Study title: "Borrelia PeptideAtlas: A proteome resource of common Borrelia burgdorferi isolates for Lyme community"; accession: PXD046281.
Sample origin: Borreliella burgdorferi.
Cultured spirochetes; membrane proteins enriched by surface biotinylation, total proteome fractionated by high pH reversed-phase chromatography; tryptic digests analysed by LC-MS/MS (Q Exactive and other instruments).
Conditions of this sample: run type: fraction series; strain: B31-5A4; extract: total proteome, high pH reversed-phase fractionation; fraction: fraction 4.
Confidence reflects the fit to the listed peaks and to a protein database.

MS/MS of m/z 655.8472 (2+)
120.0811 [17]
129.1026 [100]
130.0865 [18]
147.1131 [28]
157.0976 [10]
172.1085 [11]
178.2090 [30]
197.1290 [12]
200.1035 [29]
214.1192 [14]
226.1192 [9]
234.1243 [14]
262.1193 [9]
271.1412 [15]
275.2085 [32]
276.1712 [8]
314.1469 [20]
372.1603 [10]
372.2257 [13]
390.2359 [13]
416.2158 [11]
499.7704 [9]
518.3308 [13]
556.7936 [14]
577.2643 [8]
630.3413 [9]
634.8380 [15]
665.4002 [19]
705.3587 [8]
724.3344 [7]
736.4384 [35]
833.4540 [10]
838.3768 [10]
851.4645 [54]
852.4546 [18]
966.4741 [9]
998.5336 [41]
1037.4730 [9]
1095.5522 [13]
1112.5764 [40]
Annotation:
120.0811	Imm-F
129.1026	y1-H2O
130.0865	y1-NH3
147.1131	y1
214.1192	int. VN
234.1243	int. NF-CO
262.1193	int. NF
275.2085	y2
276.1712	int. FK
372.2257	y3-H2O
390.2359	y3
499.7704	y8++
518.3308	y4
556.7936	y9++
665.4002	y5
736.4384	y6
833.4540	y7-H2O
851.4645	y7
852.4546	y7 isotope
998.5336	y8
1095.5522	y9-NH3
1112.5764	y9
Interpretation: [Acetyl]-GVNFDAFKDKK (confidence 0.90)
Mods: acetylation on the N-terminus | Formula: C60H91N15O18 | Calculated mass: 1309.6667 Da | Precursor error: +10.1 ppm